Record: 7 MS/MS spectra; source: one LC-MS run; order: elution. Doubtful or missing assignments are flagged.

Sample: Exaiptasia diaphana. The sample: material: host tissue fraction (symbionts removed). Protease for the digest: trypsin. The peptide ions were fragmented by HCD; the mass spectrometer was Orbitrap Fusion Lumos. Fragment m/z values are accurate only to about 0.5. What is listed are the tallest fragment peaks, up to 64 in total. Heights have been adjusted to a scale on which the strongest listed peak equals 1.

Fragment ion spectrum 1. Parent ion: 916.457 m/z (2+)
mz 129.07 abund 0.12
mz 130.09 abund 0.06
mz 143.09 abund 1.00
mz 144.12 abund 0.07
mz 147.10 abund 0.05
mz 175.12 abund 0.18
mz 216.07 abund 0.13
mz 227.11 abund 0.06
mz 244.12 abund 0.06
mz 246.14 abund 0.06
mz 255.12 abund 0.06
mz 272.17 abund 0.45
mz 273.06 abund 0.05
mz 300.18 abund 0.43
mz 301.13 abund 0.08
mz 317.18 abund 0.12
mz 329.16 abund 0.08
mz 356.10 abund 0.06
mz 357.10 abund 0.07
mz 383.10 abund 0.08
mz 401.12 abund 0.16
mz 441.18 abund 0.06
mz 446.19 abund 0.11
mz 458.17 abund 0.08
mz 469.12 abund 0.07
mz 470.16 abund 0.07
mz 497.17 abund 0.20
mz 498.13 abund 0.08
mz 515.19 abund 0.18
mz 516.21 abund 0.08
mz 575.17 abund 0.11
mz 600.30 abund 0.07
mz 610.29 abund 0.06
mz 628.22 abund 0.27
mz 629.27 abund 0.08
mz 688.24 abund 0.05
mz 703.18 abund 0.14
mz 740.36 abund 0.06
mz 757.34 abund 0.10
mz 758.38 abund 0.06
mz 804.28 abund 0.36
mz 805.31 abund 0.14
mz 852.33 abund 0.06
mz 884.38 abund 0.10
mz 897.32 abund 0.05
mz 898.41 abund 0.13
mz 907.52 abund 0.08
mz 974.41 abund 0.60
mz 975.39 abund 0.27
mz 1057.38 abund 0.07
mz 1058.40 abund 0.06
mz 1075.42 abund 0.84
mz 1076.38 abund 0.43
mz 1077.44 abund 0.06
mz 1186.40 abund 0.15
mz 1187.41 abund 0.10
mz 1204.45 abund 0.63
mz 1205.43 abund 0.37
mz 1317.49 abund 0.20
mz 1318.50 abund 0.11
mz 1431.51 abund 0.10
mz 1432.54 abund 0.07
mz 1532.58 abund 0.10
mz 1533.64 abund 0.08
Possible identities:
#1 LE(cam)TNLETGLTQEEAAR	50%
#2 (cam)-LETNLETGLTQEEAAR	20%
Annotated peaks under the best match: y1 = 175.12, y2 = 246.14, y3 = 317.18, y4 = 446.19, y5 = 575.17, y6 = 703.18, y7 = 804.28, y9 = 974.41, y10 = 1075.42, y11 = 1204.45, y12 = 1317.49, y13 = 1431.51, y14 = 1532.58, b2 = 300.18, b3 = 401.12, b4 = 515.19, b5 = 628.22, b6 = 757.34, y10-H2O = 1057.38, y11-H2O = 1186.40, b3-H2O = 383.10, b4-H2O = 497.17, b5-H2O = 610.29, b6-NH3 = 740.36, b8-H2O = 897.32, b8-NH3 = 898.41, a2 = 272.17, a5 = 600.30, precursor-H2O++ = 907.52, b4 M+1 = 516.21, b5 M+1 = 629.27, b6 M+1 = 758.38, y7 M+1 = 805.31, y9 M+1 = 975.39, y10 M+1 = 1076.38, y11-H2O M+1 = 1187.41, y11 M+1 = 1205.43, y12 M+1 = 1318.50, y13 M+1 = 1432.54, y14 M+1 = 1533.64

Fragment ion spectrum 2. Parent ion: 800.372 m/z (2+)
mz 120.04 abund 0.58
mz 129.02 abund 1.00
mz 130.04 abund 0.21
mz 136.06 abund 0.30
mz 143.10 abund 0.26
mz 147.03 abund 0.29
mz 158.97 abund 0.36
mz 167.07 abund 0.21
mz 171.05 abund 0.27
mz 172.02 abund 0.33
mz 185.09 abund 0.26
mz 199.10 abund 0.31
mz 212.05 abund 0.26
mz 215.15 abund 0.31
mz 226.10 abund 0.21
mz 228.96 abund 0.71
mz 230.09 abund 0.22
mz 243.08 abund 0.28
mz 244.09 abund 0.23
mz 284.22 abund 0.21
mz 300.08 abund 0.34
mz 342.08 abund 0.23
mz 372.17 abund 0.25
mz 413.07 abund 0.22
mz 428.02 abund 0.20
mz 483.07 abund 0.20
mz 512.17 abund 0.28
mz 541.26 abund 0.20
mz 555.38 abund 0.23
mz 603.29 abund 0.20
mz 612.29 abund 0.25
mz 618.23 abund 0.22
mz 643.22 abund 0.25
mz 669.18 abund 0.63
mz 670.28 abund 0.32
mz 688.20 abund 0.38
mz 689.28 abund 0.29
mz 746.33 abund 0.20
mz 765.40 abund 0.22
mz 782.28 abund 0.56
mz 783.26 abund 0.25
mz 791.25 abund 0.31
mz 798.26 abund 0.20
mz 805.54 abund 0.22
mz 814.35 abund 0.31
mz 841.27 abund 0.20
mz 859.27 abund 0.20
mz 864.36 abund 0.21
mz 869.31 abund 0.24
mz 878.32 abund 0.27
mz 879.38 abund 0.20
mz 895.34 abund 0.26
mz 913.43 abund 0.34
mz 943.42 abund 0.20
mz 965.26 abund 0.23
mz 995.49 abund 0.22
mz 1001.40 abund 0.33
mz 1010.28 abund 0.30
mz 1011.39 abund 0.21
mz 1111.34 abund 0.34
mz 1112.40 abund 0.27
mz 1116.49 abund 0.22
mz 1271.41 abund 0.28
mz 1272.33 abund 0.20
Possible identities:
#1 NGGVC(cam)TDIIGGFTC(cam)K isolated at M+1	99%
Annotated peaks: y1 = 147.03, y5 = 612.29, y6 = 669.18, y7 = 782.28, y8 = 895.34, y9 = 1010.28, y10 = 1111.34, y11 = 1271.41, b2 = 172.02, b3 = 228.96, y1-H2O = 129.02, y8-NH3 = 878.32, b3-NH3 = 212.05, a4 = 300.08, imm F = 120.04, y6 M+1 = 670.28, y7 M+1 = 783.26, y9 M+1 = 1011.39, y10 M+1 = 1112.40, y11 M+1 = 1272.33

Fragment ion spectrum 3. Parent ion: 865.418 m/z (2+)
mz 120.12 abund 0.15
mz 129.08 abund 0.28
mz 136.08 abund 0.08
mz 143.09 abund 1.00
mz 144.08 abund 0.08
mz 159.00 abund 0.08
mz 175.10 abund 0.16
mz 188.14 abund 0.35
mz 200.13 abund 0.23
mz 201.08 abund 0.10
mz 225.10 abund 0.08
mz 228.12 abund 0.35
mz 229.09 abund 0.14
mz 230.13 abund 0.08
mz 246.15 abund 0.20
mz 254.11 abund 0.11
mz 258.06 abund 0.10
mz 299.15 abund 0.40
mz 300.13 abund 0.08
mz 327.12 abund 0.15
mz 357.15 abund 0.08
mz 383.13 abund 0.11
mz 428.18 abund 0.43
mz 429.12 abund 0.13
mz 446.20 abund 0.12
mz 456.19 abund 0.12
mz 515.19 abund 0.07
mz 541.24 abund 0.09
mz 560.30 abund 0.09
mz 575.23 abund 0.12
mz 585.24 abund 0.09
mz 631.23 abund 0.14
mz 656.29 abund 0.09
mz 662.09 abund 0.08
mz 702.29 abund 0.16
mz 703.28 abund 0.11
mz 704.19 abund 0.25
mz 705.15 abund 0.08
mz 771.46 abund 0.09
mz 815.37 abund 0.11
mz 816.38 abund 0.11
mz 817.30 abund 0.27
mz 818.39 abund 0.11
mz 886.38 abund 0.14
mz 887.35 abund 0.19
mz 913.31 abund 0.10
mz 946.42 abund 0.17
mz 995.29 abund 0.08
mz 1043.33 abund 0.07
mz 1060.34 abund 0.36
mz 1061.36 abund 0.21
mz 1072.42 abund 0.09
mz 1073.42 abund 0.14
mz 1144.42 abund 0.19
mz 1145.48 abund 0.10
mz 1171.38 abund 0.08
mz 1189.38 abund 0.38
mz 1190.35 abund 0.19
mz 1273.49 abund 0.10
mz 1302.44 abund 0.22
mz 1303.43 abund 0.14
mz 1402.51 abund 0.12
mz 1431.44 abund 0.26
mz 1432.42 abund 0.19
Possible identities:
#1 (cam)-LQELENELEEAEAR	70%
Annotated peaks: y1 = 175.10, y2 = 246.15, y4 = 446.20, y5 = 575.23, y6 = 704.19, y7 = 817.30, y8 = 946.42, y9 = 1060.34, y10 = 1189.38, y11 = 1302.44, y12 = 1431.44, b2 = 299.15, b3 = 428.18, b4 = 541.24, b7 = 913.31, y2-H2O = 228.12, y3-H2O = 357.15, y9-NH3 = 1043.33, y10-H2O = 1171.38, a1 = 143.09, b3 M+1 = 429.12, y6 M+1 = 705.15, y7 M+1 = 818.39, y9 M+1 = 1061.36, y10 M+1 = 1190.35, y11 M+1 = 1303.43, y12 M+1 = 1432.42

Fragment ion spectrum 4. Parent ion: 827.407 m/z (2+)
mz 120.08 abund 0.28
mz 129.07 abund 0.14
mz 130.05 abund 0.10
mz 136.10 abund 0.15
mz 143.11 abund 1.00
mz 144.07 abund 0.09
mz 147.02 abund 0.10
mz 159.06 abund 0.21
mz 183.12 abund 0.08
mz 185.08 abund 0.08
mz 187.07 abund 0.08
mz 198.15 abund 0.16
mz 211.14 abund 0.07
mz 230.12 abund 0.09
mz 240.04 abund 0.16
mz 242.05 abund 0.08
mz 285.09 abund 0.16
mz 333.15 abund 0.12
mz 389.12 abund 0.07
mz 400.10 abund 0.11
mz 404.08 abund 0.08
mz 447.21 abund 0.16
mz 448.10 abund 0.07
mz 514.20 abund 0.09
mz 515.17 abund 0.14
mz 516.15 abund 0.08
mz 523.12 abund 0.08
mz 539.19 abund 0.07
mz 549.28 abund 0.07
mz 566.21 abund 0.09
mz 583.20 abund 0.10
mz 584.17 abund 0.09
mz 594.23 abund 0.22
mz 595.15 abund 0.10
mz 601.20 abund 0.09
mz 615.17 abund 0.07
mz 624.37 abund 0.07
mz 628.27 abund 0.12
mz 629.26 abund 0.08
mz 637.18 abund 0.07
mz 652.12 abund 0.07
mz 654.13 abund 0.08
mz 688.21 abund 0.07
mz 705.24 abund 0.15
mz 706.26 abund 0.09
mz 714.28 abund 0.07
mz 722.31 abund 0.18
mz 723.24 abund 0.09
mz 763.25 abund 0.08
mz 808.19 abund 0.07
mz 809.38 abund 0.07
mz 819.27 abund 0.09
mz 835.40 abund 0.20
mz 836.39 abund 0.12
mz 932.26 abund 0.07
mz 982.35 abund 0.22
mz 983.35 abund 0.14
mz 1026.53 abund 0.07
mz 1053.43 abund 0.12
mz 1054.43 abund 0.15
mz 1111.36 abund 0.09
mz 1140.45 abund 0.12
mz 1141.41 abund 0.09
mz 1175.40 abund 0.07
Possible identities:
#1 (cam)-LNDNSAFLQFNWK	70%
Annotated peaks: y1 = 147.02, y2 = 333.15, y3 = 447.21, y4 = 594.23, y5 = 722.31, y6 = 835.40, y7 = 982.35, y8 = 1053.43, y9 = 1140.45, b2 = 285.09, b3 = 400.10, b4 = 514.20, b5 = 601.20, b7 = 819.27, b8 = 932.26, y1-H2O = 129.07, y5-NH3 = 705.24, b5-H2O = 583.20, b6-H2O = 654.13, a1 = 143.11, imm F = 120.08, imm W = 159.06, y4 M+1 = 595.15, y5-NH3 M+1 = 706.26, y5 M+1 = 723.24, y6 M+1 = 836.39, y7 M+1 = 983.35, y9 M+1 = 1141.41

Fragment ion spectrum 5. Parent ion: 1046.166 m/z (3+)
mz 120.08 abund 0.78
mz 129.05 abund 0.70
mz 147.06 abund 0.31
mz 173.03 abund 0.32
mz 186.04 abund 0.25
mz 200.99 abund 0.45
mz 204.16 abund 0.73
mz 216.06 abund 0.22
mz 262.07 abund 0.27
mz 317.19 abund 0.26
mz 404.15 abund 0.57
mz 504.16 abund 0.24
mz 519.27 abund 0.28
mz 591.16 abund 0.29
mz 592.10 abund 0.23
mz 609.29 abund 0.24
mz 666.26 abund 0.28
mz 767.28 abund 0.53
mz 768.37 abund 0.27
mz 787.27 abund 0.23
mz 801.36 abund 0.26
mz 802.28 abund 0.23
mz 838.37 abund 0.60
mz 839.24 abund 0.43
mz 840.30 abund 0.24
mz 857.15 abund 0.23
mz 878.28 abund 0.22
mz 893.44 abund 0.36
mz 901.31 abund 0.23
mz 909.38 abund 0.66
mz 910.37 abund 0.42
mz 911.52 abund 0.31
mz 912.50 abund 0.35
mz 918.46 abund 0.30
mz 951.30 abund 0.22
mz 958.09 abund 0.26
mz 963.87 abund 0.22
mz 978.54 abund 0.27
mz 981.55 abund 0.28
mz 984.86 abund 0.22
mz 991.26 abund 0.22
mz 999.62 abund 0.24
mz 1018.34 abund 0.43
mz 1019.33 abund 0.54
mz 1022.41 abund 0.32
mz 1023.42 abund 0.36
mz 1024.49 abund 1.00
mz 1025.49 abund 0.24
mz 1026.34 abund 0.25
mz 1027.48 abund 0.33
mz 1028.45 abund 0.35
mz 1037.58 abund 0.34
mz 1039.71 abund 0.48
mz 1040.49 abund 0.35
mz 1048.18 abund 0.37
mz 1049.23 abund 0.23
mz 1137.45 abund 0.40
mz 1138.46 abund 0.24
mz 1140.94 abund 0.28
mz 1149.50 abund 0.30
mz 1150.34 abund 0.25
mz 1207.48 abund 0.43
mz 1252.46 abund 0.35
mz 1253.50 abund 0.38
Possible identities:
#1 EAFNM(ox)IDQNRDGFISKDDLAATFDSLGK isolated at M+2	80%
#2 EAFNM(ox)IDQN(deam)RDGFISKDDLAATFDSLGK isolated at M+1	15%
Annotated peaks under the best match: y1 = 147.06, y2 = 204.16, y3 = 317.19, y4 = 404.15, y5 = 519.27, y6 = 666.26, y7 = 767.28, y8 = 838.37, y9 = 909.38, y10 = 1022.41, y11 = 1137.45, y12 = 1252.46, y17++ = 893.44, y19++ = 1028.45, y21++ = 1149.50, b2 = 200.99, b15++ = 878.28, b17++ = 999.62, y1-H2O = 129.05, y2-H2O = 186.04, b5-H2O = 591.16, a2 = 173.03, b5 or b10-H2O++ = 609.29, y22++ or a10 = 1207.48, precursor-H2O+++ = 1039.71, imm F = 120.08, y7 M+1 = 768.37, y9 M+1 = 910.37, y11 M+1 = 1138.46

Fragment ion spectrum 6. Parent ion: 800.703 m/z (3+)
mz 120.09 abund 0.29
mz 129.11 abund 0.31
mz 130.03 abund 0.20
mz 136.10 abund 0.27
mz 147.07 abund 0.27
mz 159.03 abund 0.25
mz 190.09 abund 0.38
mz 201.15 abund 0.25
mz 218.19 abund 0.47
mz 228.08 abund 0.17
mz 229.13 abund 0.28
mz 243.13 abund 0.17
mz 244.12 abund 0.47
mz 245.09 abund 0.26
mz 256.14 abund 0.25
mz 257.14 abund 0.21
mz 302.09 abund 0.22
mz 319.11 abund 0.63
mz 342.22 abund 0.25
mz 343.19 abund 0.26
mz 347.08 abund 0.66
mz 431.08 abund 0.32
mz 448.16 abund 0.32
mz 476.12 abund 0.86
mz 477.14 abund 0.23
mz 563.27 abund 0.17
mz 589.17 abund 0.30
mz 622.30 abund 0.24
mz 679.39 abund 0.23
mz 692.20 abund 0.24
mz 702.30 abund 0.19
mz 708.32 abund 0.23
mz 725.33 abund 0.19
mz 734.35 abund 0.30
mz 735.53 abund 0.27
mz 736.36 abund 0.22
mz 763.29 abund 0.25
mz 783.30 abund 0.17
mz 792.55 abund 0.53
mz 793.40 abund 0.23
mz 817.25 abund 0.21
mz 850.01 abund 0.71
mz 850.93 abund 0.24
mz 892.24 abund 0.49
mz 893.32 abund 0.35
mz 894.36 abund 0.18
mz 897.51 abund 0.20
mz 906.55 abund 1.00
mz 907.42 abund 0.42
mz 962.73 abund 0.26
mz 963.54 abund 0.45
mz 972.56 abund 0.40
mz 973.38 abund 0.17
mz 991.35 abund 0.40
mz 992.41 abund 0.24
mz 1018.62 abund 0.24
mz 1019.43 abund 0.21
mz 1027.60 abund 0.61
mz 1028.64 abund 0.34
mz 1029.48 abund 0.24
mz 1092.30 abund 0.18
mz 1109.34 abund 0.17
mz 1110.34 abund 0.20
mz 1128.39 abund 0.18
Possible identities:
#1 (cam)-C(cam)EEILDLLDNHVEAEDTEAK	40%
#2 C(cam)E(cam)EILDLLDNHVEAEDTEAK	30%
#3 C(cam)EE(cam)ILDLLDNHVEAEDTEAK	5%
Annotated peaks under the best match: y1 = 147.07, y2 = 218.19, y4 = 448.16, y5 = 563.27, y6 = 692.20, y7 = 763.29, y8 = 892.24, y9 = 991.35, y10 = 1128.39, y12++ = 679.39, y14++ = 792.55, y15++ = 850.01, y16++ = 906.55, b3 = 476.12, b4 = 589.17, b5 = 702.30, b6 = 817.25, y1-H2O = 129.11, y2-NH3 = 201.15, y16-H2O++ = 897.51, a1 = 190.09, a2 = 319.11, y3 or b2 = 347.08, b17-H2O++ or y18-H2O++ = 1018.62, y18++ or b17++ = 1027.60, y19++ or b18++ = 1092.30, b3 M+1 = 477.14, y8 M+1 = 893.32, y9 M+1 = 992.41

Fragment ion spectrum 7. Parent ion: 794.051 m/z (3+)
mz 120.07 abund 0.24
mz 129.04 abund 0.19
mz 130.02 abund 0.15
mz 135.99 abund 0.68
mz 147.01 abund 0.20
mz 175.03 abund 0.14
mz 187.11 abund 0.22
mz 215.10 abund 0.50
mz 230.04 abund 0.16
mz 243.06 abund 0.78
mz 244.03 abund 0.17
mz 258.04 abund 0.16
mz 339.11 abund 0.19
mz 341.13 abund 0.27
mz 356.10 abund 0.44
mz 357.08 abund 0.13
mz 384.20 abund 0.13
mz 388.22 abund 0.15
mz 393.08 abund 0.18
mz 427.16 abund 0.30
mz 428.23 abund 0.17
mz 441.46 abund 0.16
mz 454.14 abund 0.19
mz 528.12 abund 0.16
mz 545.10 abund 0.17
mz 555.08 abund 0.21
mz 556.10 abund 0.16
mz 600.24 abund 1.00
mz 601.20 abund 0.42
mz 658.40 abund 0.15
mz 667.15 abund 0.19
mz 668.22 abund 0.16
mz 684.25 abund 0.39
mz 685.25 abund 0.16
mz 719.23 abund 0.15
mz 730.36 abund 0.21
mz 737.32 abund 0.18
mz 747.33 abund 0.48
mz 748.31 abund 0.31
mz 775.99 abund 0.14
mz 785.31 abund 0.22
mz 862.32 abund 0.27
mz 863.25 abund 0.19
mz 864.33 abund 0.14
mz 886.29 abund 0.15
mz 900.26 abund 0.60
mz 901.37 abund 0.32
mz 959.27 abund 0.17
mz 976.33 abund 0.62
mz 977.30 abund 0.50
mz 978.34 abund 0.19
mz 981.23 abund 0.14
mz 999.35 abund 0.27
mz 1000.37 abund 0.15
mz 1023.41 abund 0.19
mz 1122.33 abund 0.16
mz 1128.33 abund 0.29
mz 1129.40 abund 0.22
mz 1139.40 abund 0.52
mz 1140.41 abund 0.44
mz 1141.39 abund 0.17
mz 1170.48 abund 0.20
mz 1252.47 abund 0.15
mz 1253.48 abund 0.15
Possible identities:
#1 (cam)-NALAQETDVELYNDFPDQIK	60%
Annotated peaks: y1 = 147.01, y3 = 388.22, y5 = 600.24, y6 = 747.33, y7 = 862.32, y8 = 976.33, y9 = 1139.40, y10 = 1252.47, b2 = 243.06, b3 = 356.10, b4 = 427.16, b5 = 555.08, b6 = 684.25, b7 = 785.31, b8 = 900.26, b9 = 999.35, b10 = 1128.33, y1-H2O = 129.04, b3-NH3 = 339.11, a2 = 215.10, imm F = 120.07, imm Y = 135.99, b3 M+1 = 357.08, y5 M+1 = 601.20, b6 M+1 = 685.25, y7 M+1 = 863.25, b8 M+1 = 901.37, b9 M+1 = 1000.37, b10 M+1 = 1129.40, y9 M+1 = 1140.41